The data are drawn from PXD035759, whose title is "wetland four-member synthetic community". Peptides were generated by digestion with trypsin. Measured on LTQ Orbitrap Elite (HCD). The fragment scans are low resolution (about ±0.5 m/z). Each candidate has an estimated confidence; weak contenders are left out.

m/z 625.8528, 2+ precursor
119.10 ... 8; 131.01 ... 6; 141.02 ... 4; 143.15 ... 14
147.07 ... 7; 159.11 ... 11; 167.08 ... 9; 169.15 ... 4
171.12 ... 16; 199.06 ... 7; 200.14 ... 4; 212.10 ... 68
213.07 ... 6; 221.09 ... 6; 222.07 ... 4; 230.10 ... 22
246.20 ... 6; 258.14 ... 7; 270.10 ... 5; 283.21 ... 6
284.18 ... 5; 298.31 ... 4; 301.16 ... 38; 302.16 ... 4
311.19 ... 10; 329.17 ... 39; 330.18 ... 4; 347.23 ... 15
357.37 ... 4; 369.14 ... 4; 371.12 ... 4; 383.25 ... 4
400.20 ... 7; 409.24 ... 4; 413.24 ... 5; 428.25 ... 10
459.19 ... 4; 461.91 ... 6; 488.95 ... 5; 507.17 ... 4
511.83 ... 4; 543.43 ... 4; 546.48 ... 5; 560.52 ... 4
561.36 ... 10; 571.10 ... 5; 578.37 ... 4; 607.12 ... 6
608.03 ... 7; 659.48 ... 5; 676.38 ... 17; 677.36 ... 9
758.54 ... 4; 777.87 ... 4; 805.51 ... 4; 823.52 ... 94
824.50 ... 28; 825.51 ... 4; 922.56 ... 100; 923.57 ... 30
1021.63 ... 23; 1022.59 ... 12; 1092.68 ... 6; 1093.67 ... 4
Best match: ASAVVFDTLTVK
Confidence: almost certain
PTMs: none
Precursor mass error: -0.6 ppm
Backbone bonds with an ion: 9 of 11
From protein: SLH domain-containing protein (Ccel_3398, B8I1Q1)
Protein's organism: Ruminiclostridium cellulolyticum
Assigned peaks: a2 131.01 | b2-H2O 141.02 | y1 147.07 | b2 159.11 | b3-H2O 212.10 | b3 230.10 | y2 246.20 | a4 301.16 | b4-H2O 311.19 | b4 329.17 | y3 347.23 | a5 400.20 | b5 428.25 | y8++ 461.91 | y5-H2O 543.43 | y5 561.36 | y6 676.38 | y6 isotope 677.36 | y7-H2O 805.51 | y7 823.52 | y7 isotope 824.50 | y8 922.56 | y8 isotope 923.57 | y9 1021.63 | y9 isotope 1022.59 | y10 1092.68 | y10 isotope 1093.67